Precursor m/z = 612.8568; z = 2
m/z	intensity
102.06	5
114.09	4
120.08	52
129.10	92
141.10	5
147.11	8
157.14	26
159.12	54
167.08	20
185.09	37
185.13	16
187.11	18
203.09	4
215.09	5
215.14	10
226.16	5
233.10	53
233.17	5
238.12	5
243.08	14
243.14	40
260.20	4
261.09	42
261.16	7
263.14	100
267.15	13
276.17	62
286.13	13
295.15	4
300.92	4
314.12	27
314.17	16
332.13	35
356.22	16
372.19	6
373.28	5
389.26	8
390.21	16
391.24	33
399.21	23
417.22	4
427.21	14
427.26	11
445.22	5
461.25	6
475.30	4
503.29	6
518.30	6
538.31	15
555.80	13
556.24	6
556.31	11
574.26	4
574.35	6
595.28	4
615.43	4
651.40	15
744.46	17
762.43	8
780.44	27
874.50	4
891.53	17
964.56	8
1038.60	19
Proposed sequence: SVFFEELLLK [firm, 99%]
Formula: C60H93N11O16; Theoretical neutral mass: 1223.6802 Da; Mass error: +15.4 ppm; Share of listed intensity explained: 25%; From protein: DNA phosphorothioation-dependent restriction protein DptF (dptF, A0A1D2LKS2); Location: 201-210; Precursor neutral mass: 1223.699 Da; Order not shown by the fragments: S1-V2, E5-L7
Interpreted peaks: 147.11 [y1], 260.20 [y2], 373.28 [y3], 744.46 [y6], 891.53 [y7], 1038.60 [y8], 187.11 [b2], 129.10 [y1-H2O], 159.12 [a2], 102.06 [imm(E)], 120.08 [imm(F)]

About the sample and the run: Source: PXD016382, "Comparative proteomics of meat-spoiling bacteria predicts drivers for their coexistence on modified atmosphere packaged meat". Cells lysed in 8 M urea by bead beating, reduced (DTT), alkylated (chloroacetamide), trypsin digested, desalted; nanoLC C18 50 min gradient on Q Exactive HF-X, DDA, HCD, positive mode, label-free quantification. Digested with trypsin. Recorded with HCD fragmentation (instrument: Q Exactive HF-X).